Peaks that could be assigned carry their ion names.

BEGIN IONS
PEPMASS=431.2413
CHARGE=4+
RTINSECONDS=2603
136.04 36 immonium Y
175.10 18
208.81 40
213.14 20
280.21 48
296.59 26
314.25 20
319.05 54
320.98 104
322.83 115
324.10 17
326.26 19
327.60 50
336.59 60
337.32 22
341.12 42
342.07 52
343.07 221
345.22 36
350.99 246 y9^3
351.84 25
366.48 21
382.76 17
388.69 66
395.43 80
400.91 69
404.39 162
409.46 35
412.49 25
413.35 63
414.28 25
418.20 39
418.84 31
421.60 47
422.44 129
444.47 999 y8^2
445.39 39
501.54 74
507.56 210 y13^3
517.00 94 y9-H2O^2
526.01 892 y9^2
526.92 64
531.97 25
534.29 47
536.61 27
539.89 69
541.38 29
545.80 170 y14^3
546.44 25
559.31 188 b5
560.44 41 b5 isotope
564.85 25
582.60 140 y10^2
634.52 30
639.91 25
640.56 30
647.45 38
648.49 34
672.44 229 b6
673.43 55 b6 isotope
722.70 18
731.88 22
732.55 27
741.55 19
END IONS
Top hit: SDKIDLYSDRGVLLK
Confidence in the match: leaning
Alternatives: SDKIDIYSDRGVLLK (doubtful)
I/L variants: identical fragment masses.
Measured neutral mass: 1720.936 Da

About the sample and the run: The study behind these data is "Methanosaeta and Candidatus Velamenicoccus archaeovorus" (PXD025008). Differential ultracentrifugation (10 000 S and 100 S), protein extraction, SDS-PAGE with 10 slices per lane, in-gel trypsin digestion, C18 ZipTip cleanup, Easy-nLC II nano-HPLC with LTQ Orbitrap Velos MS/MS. Sample details: run type: fraction series; organism: Methanosaeta and Candidatus Velamenicoccus archaeovorus (enrichment culture); material: cells; medium: methanogenic medium with limonene as carbon source; fraction: gel slice 10. Enzymatic digestion was performed using trypsin. Acquisition details: instrument LTQ Orbitrap Velos, fragmentation CID. Fragment tolerance: 0.5 m/z.